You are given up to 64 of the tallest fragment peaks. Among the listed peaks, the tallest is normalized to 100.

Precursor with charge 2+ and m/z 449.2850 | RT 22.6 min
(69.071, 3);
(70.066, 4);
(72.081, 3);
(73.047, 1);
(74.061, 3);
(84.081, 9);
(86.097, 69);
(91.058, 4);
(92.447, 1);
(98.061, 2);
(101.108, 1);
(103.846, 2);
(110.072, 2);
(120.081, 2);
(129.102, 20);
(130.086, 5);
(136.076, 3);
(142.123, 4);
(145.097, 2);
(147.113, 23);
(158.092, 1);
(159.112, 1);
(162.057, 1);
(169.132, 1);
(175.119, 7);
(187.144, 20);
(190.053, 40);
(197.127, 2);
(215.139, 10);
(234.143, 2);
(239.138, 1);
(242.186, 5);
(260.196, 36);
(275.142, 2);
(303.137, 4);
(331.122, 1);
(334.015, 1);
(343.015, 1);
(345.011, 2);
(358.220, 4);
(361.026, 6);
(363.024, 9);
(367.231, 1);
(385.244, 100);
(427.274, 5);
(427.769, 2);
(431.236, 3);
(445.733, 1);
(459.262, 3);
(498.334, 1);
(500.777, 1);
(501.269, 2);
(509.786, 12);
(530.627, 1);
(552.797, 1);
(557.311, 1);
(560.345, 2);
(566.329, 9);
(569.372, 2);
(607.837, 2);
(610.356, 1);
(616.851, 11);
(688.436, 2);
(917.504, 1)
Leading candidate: TARAPIIR, 98%
Modifications: none | Precursor mass error: -0.2 ppm | Share of listed intensity explained: 19% | Cleavages seen: 4 of 7 | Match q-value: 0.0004 | From protein: Mitotic checkpoint serine/threonine-protein kinase BUB1 beta (BUB1B, O60566) | Order not shown by the fragments: T1-R3, P5-I6
Assigned peaks: y1 at 175.119, y4 at 498.334, y5 at 569.372, b6 at 610.356, y1-NH3 at 158.092, a1 at 74.061, a2 at 145.097, Imm-P at 70.066, Imm-L/I at 86.097

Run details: The analysed material came from Homo sapiens. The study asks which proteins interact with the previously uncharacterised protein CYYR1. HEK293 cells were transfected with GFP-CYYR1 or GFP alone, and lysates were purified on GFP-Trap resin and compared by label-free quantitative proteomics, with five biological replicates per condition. Experimental condition: strain: HEK293; material: cell lysate; extract: GFP-Trap affinity pull-down. The peptides result from digestion with trypsin. Note that the data were acquired on Q Exactive HF-X with HCD fragmentation.